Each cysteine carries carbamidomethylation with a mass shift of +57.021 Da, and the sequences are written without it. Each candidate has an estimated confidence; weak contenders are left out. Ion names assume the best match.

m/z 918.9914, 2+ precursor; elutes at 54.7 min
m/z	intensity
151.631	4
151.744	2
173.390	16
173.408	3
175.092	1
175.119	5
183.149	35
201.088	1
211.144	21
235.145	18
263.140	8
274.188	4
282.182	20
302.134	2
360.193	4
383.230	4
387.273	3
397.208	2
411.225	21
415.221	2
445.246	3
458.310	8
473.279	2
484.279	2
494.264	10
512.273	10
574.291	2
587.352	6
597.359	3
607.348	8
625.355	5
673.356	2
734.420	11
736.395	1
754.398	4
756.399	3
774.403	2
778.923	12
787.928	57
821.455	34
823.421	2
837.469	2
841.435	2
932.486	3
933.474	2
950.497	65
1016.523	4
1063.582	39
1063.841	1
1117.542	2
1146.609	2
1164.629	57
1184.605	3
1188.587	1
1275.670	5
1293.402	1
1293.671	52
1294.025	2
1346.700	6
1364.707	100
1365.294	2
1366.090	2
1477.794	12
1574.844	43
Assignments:
175.119: y1+
274.188: y2+
387.273: y3+
458.310: y4+
587.352: y5+
734.420: y6+
821.455: y7+
950.497: y8+
1063.582: y9+
1164.629: y10+
1293.671: y11+
1364.707: y12+
1477.794: y13+
1574.844: y14+
787.928: y14++
837.469: y15++
263.140: b2+
360.193: b3+
473.279: b4+
673.356: b6+
774.403: b7+
1016.523: b9+
932.486: y8-H2O+
933.474: y8-NH3+
1146.609: y10-H2O+
1275.670: y11-H2O+
1346.700: y12-H2O+
778.923: y14-H2O++
756.399: b7-H2O+
235.145: a2+
183.149: internal-PI-CO
201.088: internal-AE
211.144: internal-PI
282.182: internal-PIA
302.134: internal-AET
411.225: internal-PIAE
415.221: internal-IAET
512.273: internal-PIAET
625.355: internal-PIAETI
Putative IDs:
  YVPIAETIESFEAIVR [very strong, 99%]
Modified residues: none
Chemical formula: C85H133N19O26
Theoretical neutral mass: 1835.9669 Da
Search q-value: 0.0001
Order taken from the database: none

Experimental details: The sample derives from Ferrimicrobium acidiphilum DSM 19497. Conditions of this sample: run type: fraction series; strain: DSM 19497; material: cells; fraction: basic reverse phase fraction 02. Peptides were produced with trypsin as the protease. Setup: Orbitrap Fusion, HCD.